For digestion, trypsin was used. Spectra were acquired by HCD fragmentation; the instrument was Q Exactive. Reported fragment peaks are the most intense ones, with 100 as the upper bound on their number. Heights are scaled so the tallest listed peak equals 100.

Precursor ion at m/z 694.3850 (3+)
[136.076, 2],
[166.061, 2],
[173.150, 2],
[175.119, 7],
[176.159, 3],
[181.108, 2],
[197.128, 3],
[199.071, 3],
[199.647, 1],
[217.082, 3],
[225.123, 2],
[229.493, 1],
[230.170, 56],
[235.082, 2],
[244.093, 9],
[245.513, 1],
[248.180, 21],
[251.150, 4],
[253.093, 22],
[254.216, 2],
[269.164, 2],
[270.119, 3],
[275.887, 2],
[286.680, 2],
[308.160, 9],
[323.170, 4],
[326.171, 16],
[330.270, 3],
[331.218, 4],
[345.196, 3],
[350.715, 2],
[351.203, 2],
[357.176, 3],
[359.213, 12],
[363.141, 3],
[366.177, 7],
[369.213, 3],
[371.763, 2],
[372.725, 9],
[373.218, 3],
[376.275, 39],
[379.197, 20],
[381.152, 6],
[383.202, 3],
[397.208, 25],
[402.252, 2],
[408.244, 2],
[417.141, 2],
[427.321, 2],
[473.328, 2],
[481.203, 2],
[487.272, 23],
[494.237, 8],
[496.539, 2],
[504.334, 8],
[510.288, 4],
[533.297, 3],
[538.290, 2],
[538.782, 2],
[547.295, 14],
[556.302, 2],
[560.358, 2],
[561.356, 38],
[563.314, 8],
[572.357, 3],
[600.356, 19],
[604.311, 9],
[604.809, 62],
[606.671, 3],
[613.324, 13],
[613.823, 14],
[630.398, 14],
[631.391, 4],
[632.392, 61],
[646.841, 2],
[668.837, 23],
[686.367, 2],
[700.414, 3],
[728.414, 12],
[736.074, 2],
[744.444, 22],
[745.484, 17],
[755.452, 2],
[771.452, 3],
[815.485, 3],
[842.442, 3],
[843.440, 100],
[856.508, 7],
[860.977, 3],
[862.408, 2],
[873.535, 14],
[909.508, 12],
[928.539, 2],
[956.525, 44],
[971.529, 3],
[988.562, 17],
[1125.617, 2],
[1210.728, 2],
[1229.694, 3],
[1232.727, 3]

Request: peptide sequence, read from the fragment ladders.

Precursor record: m/z 694.3850 | charge 3+ | neutral mass 2080.133 Da.

y series, reading in from the C-terminus, initial value water plus a proton (19.018):
y1 376.275: +357.257 = K(+229.16)
y2 504.334: +128.059 = Q
y3 561.356: +57.022 = G
y4 632.392: +71.036 = A
y6 873.535: +241.143 = perhaps L/I + Q (order unknown)
y7 988.562: +115.027 = D
y8 1125.617: +137.055 = H
Interval from the last y ion to the full peptide (MH+): 955.52 = a gap (residues unknown)

b ladder, read from the N-terminal end, beginning with a proton (1.007):
b1 359.213: +358.206 = E with the terminal +229.16
b2 487.272: +128.059 = Q
b3 600.356: +113.084 = L/I
b4 728.414: +128.058 = Q
b5 843.440: +115.026 = D
b6 956.525: +113.085 = L/I

Combined: (+229.16)-EQLQDLHD<241.143>AGQK(+229.16). These steps give only the mass of each gap. Read L as L or I.

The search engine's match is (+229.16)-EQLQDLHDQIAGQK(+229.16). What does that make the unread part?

241.143: QI, 241.143 by calculation
The peptide's calculated mass is 2080.132 Da.

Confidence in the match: near certain
Labelled peaks: b5+ (843.440); b8++ (604.809); y4+ (632.392); whole tag (230.170); b6+ (956.525); y1+ (376.275); y3+ (561.356); b9++ (668.837); b2+ (487.272); internal HD (253.093); b3+ (600.356); y7+ (988.562); y6+ (873.535); b7++ (547.295); b4+ (728.414); b1+ (359.213); internal QD (244.093); y8++ (563.314); y2+ (504.334); internal QDLH (494.237); internal DLH (366.177); y6-NH3+ (856.508); internal HDQ (381.152); internal LH (251.150); a1+ (331.218); a4+ (700.414); y7-NH3+ (971.529); internal LQD (357.176); a3+ (572.357); y8+ (1125.617); internal DLHD (481.203); b7-H2O++ (538.290); b7-NH3++ (538.782)